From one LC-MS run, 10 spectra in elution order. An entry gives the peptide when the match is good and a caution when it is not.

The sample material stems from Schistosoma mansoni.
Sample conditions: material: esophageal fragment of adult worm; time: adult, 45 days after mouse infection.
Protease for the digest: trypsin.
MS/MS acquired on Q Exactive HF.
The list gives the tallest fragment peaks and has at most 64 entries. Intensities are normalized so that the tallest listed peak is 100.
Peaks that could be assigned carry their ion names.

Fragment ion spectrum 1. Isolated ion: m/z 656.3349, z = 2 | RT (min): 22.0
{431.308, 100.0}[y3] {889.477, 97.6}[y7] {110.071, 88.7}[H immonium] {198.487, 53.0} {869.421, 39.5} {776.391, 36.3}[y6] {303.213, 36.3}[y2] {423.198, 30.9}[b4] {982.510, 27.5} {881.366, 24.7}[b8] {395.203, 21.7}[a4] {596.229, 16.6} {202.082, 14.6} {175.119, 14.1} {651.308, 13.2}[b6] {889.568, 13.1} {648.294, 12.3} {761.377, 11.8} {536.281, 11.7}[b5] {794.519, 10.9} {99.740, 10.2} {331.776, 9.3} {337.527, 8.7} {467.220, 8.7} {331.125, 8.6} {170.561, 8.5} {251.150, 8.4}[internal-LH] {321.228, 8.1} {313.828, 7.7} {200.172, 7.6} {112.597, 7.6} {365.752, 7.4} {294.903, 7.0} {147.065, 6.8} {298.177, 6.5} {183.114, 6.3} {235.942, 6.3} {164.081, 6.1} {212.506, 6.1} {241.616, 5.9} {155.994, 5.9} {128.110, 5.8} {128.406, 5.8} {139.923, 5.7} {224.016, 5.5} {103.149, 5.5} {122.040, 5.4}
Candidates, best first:
* N[+0.9840]GLHLDDDKRK 90%
Elemental formula: C54H90N18O20; Bonds covered: 5 of 10; Observed mass: 1310.655 Da; Order taken from the database: N1-H4, R10-K11

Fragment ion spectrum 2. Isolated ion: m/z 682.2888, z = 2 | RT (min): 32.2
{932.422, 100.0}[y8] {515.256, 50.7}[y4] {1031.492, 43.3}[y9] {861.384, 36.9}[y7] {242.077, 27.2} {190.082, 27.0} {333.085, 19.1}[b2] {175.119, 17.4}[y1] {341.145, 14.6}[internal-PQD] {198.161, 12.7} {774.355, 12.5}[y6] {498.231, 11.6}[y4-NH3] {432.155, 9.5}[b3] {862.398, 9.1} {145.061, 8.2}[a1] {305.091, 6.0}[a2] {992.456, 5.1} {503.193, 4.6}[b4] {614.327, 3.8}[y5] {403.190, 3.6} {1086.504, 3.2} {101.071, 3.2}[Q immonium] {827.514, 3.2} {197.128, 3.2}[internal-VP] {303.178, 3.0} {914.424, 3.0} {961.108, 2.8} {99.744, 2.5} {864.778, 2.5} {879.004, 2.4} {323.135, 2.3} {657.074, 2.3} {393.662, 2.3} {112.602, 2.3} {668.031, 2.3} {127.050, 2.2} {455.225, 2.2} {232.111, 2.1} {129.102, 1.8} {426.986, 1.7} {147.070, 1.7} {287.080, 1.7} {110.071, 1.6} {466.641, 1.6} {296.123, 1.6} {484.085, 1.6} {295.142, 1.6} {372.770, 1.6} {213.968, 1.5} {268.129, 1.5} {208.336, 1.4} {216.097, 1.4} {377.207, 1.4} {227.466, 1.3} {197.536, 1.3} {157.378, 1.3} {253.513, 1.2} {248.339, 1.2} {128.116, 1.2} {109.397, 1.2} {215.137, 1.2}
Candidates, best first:
* [+57.0215]-DC[+57.0215]VASC[+57.0215]VPQDR 85%
* D[+57.0215]C[+57.0215]VASC[+57.0215]VPQDR 5%
The doubt is over which residue is modified.
Elemental formula: C52H86N18O21S2; Bonds covered: 7 of 10; Observed mass: 1362.563 Da; Order taken from the database: D1-C2, P8-D10

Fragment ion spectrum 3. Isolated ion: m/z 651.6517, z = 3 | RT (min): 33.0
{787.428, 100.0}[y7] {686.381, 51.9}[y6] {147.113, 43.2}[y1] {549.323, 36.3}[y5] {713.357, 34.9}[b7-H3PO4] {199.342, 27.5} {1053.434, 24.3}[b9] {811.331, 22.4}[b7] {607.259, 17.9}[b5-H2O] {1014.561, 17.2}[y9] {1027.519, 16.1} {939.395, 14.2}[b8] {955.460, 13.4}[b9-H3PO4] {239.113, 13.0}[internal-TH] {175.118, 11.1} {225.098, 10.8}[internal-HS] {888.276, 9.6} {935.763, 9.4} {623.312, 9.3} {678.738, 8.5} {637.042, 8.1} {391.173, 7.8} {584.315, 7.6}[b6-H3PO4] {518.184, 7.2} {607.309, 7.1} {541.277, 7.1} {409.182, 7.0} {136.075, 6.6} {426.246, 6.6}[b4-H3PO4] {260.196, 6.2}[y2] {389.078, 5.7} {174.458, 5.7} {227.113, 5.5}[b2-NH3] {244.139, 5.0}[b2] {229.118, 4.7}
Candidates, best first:
* SRS[+79.9663]LTGEQNLTHSTTLK 90%
Elemental formula: C77H134N25O32P; Bonds covered: 9 of 16; Observed mass: 1951.933 Da; Order taken from the database: S1-R2, S3-E7, S13-T15

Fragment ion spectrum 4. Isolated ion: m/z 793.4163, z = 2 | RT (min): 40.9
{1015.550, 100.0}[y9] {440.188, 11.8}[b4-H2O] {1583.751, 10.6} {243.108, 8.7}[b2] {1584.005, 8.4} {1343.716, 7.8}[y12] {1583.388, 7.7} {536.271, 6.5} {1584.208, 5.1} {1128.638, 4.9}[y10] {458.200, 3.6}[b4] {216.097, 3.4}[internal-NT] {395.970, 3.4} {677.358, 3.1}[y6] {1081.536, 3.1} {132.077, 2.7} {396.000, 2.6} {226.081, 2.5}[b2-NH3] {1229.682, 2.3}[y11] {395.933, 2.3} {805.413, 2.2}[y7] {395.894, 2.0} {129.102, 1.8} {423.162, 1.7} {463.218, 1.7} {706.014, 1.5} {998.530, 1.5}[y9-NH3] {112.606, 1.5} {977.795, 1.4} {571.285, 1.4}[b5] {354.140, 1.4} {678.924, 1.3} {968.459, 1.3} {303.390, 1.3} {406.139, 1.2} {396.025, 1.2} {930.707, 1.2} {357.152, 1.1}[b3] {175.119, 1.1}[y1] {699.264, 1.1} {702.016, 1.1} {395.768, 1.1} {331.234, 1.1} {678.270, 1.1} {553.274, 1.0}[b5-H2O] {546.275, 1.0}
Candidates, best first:
* NQNTIPIQSNITSR 99%
Elemental formula: C65H112N22O24; Bonds covered: 7 of 13; Observed mass: 1584.818 Da; Order taken from the database: N1-Q2, P6-I7, S9-S13

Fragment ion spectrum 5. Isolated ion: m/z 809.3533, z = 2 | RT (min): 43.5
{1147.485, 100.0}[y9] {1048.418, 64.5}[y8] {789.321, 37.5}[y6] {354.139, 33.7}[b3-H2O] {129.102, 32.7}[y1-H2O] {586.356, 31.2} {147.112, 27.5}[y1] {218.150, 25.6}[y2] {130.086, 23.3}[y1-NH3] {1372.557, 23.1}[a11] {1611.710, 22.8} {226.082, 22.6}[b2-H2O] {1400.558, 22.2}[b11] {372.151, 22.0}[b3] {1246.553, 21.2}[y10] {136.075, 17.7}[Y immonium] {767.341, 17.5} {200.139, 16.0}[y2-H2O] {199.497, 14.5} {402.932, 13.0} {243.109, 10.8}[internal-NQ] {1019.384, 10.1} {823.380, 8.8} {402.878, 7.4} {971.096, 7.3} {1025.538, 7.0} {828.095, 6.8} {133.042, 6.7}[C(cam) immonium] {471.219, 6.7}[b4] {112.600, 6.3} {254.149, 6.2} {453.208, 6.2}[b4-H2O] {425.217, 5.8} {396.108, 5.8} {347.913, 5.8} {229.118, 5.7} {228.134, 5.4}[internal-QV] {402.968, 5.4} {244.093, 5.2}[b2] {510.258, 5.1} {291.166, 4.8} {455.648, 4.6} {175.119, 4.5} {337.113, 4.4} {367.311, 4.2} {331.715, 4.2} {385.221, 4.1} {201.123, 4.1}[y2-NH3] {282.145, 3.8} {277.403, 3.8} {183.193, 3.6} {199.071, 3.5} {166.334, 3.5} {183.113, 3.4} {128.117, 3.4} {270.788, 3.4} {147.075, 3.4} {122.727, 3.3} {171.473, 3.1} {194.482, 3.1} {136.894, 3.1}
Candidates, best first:
* ENQVVC[+57.0215]VPC[+57.0215]YEAK, carrying a sodium ion in place of a proton (+21.982 Da) at an undetermined site 90%
Observed mass: 1616.692 Da

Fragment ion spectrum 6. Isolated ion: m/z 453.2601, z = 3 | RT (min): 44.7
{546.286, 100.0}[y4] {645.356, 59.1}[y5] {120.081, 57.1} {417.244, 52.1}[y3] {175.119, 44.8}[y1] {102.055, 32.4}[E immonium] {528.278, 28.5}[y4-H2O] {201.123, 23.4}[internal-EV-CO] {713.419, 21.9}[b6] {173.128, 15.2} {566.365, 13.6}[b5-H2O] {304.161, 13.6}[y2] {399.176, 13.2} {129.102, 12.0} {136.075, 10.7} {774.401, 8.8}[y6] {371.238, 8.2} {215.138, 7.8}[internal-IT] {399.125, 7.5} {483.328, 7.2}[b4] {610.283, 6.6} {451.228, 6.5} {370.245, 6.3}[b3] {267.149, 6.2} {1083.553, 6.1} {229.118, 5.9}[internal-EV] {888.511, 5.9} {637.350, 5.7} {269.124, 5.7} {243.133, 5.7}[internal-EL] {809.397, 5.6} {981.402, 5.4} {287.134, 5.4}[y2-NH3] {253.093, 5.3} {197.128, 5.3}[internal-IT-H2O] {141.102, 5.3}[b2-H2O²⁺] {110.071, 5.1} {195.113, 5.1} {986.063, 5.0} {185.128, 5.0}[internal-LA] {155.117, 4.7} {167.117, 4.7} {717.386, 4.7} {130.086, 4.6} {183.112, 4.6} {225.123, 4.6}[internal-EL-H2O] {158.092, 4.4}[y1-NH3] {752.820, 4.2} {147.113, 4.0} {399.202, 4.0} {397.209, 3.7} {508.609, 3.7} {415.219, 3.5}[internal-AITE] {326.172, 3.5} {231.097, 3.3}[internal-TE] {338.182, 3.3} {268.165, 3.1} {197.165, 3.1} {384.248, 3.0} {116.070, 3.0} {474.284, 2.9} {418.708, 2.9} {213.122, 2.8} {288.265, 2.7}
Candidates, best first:
* [+57.0215]-KLAITEVELER 45%
Observed mass: 1356.758 Da

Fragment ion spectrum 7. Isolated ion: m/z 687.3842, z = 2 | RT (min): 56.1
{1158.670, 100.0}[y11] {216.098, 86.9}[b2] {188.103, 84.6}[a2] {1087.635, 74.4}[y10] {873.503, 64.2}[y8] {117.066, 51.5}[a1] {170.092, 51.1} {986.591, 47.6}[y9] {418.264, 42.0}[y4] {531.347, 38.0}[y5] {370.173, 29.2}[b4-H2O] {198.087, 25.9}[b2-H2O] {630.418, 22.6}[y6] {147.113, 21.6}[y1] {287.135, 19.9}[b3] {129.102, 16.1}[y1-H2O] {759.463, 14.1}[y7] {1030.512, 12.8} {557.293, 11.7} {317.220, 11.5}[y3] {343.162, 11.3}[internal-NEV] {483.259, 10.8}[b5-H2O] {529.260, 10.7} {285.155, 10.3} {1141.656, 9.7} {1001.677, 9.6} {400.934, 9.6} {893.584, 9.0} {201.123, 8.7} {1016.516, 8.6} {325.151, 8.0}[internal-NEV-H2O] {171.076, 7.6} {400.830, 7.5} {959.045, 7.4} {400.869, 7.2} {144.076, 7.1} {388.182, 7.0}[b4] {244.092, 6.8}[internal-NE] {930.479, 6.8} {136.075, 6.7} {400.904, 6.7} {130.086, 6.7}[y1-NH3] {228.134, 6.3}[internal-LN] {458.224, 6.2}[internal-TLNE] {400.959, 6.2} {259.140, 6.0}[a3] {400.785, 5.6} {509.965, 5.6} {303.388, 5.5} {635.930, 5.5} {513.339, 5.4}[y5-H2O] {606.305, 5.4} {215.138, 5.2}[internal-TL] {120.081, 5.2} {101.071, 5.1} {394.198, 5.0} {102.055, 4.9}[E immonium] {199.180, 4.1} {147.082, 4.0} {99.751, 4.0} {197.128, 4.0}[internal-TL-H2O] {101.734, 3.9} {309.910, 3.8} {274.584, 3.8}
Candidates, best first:
* [+57.0215]-SAATLNEVITGIK 65%
Observed mass: 1372.754 Da

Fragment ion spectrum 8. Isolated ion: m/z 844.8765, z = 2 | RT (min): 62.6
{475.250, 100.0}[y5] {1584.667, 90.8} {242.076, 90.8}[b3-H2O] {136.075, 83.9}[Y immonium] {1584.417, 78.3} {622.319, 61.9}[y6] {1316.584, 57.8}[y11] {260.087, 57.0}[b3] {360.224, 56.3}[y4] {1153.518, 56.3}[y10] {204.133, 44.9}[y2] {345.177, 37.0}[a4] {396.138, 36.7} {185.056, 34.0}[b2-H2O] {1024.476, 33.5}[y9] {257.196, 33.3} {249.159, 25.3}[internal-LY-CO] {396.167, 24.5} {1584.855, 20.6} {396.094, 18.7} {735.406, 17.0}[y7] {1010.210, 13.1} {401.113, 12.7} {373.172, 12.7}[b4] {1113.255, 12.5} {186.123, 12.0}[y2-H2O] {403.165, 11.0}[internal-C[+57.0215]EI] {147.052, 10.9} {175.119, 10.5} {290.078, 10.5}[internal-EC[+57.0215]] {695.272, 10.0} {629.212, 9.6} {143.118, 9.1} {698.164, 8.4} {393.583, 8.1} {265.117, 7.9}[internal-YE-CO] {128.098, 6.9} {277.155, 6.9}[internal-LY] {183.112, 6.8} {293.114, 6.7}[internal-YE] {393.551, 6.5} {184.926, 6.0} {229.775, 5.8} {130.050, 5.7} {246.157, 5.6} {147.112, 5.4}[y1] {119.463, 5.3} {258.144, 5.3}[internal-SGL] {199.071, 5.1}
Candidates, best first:
* DSGLYEC[+57.0215]EIFN[+0.9840]GVGK 99%
Elemental formula: C73H109N17O27S; Bonds covered: 10 of 14; Observed mass: 1687.738 Da; Order taken from the database: D1-G3, C7-E8, G12-V13

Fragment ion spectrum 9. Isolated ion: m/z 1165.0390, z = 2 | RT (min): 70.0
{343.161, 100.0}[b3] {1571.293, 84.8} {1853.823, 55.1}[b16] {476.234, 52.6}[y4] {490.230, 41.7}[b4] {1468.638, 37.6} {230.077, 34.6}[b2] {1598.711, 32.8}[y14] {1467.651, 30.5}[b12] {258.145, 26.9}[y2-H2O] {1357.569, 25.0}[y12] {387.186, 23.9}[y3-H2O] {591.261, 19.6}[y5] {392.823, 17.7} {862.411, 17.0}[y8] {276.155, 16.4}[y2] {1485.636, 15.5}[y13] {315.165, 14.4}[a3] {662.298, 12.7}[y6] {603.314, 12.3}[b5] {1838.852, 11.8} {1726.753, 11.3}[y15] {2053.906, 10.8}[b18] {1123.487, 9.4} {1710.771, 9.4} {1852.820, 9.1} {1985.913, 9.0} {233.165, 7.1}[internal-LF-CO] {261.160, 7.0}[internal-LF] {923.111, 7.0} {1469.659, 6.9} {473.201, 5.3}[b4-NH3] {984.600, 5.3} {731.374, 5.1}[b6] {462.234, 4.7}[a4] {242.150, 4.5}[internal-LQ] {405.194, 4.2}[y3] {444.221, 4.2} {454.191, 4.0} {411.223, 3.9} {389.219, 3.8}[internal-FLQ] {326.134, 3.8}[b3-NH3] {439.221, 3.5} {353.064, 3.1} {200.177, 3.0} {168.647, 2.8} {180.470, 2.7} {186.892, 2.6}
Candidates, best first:
* NDLFLQLQTEQDSLADAEEK + a sodium ion in place of a proton (+21.982 Da) (site open) 90%
Observed mass: 2328.063 Da

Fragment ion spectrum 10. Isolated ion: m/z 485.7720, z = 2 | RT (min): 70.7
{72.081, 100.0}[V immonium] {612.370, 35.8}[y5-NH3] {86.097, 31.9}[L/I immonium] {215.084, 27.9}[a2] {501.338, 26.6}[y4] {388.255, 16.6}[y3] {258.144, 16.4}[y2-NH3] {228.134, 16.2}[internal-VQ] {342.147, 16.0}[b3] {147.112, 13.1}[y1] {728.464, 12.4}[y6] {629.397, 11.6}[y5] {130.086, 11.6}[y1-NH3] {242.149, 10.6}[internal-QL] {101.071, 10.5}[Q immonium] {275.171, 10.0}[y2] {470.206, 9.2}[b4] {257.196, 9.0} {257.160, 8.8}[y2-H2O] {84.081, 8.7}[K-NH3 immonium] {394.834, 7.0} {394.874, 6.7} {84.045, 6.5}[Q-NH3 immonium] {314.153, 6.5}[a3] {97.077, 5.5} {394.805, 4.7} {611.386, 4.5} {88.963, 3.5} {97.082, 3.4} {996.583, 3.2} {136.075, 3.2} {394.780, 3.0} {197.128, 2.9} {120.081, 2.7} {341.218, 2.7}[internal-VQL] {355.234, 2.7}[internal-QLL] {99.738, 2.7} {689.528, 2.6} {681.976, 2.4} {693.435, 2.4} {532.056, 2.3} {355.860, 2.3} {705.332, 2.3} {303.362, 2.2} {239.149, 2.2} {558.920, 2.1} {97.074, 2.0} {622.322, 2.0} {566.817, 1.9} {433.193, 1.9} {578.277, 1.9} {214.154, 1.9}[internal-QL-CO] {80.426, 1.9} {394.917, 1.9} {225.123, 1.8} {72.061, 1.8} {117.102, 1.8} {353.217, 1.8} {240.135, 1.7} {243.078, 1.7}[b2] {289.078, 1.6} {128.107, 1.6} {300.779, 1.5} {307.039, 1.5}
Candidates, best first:
* C[+39.9949]VVQLLQK 75%
Observed mass: 969.529 Da